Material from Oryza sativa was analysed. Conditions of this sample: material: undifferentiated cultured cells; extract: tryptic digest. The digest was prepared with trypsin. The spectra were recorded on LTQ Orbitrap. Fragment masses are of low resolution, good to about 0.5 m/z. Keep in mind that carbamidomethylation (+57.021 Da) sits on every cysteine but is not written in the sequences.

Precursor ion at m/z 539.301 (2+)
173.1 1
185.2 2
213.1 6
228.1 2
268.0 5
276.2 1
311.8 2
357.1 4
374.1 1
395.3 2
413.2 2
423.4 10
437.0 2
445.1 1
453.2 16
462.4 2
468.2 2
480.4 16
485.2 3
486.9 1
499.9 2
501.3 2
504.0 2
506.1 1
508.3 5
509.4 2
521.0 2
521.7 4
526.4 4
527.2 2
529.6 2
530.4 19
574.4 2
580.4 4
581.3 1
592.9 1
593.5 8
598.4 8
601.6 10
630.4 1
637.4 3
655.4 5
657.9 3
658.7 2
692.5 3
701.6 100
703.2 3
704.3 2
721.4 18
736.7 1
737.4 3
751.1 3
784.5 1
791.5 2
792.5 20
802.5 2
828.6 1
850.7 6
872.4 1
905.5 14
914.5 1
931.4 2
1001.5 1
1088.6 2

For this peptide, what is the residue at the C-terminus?
It is lysine (K).

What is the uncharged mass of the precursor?
Applying (m/z − 1.00728) × 2 yields 1076.587 Da.

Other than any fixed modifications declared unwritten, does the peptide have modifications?
No modifications to list.

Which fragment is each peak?
m/z 423.4: y_3 +FEK
m/z 480.4: y_4 +G
m/z 593.5: y_5 +L
m/z 721.4: y_6 +Q
m/z 792.5: y_7 +A
m/z 905.5: y_8 +L
m/z 453.2: y_8^2+
m/z 504.0: y_9^2+ +T
m/z 357.1: b_4
m/z 485.2: b_5 +Q
m/z 598.4: b_6 +L
m/z 655.4: b_7 +G
m/z 802.5: b_8 +F
m/z 931.4: b_9 +E
m/z 462.4: y_4-H2O
m/z 580.4: b_6-H2O
m/z 637.4: b_7-H2O
m/z 530.4: precursor-H2O^2+

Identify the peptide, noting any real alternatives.
ATLAQLGFEK (prob. 0.99)

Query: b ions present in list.
b4, b5, b6, b7, b8 and b9.